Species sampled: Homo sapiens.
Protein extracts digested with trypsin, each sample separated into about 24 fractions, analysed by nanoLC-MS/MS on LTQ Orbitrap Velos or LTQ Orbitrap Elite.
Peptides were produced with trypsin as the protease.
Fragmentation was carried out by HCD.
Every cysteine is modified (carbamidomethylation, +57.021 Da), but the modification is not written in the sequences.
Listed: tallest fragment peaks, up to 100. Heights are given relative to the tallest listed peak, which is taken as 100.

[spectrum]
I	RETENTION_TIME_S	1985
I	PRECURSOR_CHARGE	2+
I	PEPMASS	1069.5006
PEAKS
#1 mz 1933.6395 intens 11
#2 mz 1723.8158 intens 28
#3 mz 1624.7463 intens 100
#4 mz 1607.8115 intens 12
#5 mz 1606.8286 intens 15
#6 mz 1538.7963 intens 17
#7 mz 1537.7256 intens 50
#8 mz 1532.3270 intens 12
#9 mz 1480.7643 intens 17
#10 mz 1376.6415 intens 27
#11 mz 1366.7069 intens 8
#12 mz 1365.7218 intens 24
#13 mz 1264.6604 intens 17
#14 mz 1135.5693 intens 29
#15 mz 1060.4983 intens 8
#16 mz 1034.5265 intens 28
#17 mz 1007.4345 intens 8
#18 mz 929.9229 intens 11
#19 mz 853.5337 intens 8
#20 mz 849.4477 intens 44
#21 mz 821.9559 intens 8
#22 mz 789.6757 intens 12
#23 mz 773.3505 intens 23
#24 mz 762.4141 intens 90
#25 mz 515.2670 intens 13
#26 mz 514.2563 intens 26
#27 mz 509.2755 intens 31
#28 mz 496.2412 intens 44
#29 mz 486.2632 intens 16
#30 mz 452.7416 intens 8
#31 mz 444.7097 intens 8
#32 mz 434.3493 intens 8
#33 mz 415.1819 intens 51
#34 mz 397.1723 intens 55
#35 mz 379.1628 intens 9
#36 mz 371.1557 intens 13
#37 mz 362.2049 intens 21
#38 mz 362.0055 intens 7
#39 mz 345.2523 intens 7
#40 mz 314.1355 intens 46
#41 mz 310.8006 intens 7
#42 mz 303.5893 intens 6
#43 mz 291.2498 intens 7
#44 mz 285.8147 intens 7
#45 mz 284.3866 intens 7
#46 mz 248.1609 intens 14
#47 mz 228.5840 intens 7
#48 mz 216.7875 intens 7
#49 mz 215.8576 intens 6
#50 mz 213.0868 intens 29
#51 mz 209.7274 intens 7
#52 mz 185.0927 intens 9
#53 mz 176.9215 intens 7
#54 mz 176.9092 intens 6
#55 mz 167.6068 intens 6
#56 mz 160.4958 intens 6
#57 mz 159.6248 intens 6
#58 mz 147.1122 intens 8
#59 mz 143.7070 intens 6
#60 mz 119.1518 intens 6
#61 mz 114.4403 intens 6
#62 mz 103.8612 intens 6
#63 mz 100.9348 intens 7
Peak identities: 147.1122 -> y1, 248.1609 -> y2, 362.2049 -> y3, 509.2755 -> y4, 762.4141 -> y7, 849.4477 -> y8, 1034.5265 -> y10, 1135.5693 -> y11, 1537.7256 -> y15, 1624.7463 -> y16, 1723.8158 -> y17, 213.0868 -> b2, 314.1355 -> b3, 415.1819 -> b4, 514.2563 -> b5, 397.1723 -> b4-H2O, 496.2412 -> b5-H2O, 185.0927 -> a2, 1060.4983 -> prec-H2O++
Proposed peptide: PDTTVSGDTETGQSPGVFNTK
Posterior probability: 0.98
Mods: none | Molecular formula: C89H140N24O37 | Explained intensity: 62% | Bond coverage: 13 of 20 | Organism: Homo sapiens | Order not shown by the fragments: P1-D2, G7-E10, G12-Q13, P15-V17